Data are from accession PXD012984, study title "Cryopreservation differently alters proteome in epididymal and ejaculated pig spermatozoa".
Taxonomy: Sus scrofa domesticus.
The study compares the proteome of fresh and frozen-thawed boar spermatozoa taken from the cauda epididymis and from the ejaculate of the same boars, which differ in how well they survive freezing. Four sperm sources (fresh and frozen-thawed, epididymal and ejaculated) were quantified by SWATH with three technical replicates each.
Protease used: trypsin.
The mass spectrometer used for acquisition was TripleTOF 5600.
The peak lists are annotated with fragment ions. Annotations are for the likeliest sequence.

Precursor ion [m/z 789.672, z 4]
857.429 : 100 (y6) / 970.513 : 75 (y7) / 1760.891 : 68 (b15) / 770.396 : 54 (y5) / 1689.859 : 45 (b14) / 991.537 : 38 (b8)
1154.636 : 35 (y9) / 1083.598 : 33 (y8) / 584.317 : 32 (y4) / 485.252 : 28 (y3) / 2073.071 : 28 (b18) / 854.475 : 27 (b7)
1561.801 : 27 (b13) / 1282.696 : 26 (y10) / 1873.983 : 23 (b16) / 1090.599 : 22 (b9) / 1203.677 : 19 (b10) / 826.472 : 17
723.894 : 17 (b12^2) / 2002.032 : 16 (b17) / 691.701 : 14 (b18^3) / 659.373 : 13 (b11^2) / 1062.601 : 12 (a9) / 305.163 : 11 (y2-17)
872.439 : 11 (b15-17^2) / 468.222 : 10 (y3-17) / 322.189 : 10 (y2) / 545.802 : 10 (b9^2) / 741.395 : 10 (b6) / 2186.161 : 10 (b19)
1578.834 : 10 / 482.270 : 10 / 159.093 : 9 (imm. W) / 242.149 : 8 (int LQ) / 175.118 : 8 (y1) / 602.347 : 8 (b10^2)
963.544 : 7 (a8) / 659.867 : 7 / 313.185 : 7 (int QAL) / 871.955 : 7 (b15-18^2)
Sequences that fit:
#1 LLRDENLHVLNEDQALQALLSWVYFR - near certain
Mods: none; Chemical formula: C144H223N39O41; Calculated monoisotopic mass: 3154.6564 Da; Intensity explained: 95%; Cleavages seen: 20 of 25; Protein match: Calicin (CCIN, F1ST87); Residues: 183-208; Organism: Sus scrofa; Measured neutral mass: 3154.659 Da